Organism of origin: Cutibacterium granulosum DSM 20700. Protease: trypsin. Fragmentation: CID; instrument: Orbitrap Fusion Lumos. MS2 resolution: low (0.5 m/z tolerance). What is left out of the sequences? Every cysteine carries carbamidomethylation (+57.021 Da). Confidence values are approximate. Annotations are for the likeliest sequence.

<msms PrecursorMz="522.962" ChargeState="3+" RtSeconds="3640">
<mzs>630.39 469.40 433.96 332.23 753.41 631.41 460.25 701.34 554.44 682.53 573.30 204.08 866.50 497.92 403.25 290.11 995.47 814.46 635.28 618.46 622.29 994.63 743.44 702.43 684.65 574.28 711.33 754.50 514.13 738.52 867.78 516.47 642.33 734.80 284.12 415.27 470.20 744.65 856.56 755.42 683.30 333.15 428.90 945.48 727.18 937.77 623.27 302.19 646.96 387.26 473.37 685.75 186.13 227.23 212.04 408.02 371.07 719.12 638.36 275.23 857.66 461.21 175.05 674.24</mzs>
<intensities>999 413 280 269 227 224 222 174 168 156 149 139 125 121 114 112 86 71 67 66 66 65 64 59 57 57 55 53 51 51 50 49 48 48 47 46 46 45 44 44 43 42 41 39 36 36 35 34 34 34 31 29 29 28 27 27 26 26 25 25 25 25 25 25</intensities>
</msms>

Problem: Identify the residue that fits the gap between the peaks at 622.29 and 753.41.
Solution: The step is 131.12; methionine (M) has residue mass 131.04 and matches it.

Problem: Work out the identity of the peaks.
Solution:
* 204.08 = y2
* 275.23 = y3
* 332.23 = y4
* 460.25 = y5
* 573.30 = y6
* 630.39 = y7
* 701.34 = y8
* 814.46 = y9
* 945.48 = y10
* 473.37 = y10²⁺
* 212.04 = b2
* 622.29 = b6
* 753.41 = b7
* 866.50 = b8
* 433.96 = b8²⁺
* 469.40 = b9²⁺
* 994.63 = b10
* 497.92 = b10²⁺
* 554.44 = b11²⁺
* 618.46 = b12²⁺
* 646.96 = b13²⁺
* 682.53 = b14²⁺
* 186.13 = y2-H2O
* 461.21 = y5 13C
* 574.28 = y6 13C
* 623.27 = b6 13C
* 631.41 = y7 13C
* 702.43 = y8 13C
* 754.50 = b7 13C

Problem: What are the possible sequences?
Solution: {"NPPTVIMLAGLQGAGK": "99%"}

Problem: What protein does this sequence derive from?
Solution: Signal recognition particle protein (ffh, U1F8Y4), residues 98 to 113.

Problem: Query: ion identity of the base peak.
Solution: Identity of m/z 630.39: y7 - the last 7 residues (GLQGAGK), charge 1+.

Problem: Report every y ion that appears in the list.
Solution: y2, y3, y4, y5, y6, y7, y8, y9 and y10.